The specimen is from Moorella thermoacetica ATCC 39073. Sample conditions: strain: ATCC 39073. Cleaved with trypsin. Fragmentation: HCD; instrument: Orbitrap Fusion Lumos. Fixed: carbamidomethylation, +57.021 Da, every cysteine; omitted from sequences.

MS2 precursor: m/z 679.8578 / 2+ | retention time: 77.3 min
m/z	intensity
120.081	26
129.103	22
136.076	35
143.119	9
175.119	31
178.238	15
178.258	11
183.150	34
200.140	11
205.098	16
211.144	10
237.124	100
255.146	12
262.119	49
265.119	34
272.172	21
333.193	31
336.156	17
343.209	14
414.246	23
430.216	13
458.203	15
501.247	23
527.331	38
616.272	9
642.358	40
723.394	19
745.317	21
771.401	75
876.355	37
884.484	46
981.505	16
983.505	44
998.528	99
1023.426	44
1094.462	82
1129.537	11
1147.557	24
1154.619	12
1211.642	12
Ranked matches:
* FGGVNLEDIAAPR (secure)
Modified residues: none
Molecular formula: C60H95N17O19
Error: +1.5 ppm
Precursor neutral mass: 1357.701 Da
Order not fixed by the main ion series: none
Fragment annotation:
175.119 → y1
272.172 → y2
343.209 → y3
414.246 → y4
527.331 → y5
642.358 → y6
771.401 → y7
884.484 → y8
998.528 → y9
1154.619 → y11
1211.642 → y12
205.098 → b2
262.119 → b3
255.146 → y2-NH3
981.505 → y9-NH3
458.203 → b5-NH3
120.081 → immonium F